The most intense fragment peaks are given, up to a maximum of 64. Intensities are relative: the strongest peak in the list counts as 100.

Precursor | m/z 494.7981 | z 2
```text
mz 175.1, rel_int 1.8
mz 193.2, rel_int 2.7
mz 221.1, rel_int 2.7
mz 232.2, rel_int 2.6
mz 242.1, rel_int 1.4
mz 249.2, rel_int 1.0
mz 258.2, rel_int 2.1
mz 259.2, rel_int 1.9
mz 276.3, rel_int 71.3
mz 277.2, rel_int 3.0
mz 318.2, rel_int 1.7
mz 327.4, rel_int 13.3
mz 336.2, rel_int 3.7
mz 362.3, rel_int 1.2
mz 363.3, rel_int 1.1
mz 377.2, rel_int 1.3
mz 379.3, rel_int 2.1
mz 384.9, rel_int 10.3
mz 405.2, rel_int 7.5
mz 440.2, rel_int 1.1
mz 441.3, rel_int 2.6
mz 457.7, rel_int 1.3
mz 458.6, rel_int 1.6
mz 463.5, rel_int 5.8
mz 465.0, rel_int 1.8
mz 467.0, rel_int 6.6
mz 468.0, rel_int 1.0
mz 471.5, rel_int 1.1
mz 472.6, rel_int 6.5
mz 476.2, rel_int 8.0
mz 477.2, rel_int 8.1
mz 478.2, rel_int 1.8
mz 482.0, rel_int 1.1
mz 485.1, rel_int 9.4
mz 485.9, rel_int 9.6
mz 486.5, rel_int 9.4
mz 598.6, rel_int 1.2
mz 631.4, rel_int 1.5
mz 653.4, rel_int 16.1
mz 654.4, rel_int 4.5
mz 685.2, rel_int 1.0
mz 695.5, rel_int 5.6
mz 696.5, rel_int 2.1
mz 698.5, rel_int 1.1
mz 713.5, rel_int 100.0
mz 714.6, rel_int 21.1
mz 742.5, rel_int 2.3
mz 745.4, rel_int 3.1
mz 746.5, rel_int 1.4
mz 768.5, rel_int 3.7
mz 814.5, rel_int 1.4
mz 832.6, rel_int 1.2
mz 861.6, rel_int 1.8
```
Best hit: RISIKDTR, 90%
Molecular formula: C41H77N15O13
Calculated monoisotopic mass: 987.5825 Da
Explained intensity: 55%
Protein: Phosphoenolpyruvate carboxykinase (ATP) (pckA, Q8A414)
What each peak is: 276.3 -> y2, 713.5 -> b6, 258.2 -> y2-H2O, 695.5 -> b6-H2O, 485.9 -> p-H2O 2+, 714.6 -> b6 isotope

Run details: Sample from Bacteroides thetaiotaomicron. Recorded for this sample: strain: 3731. The digestion used trypsin. The measurements were made on LTQ Orbitrap Classic. Fragment m/z values are accurate only to about 0.5.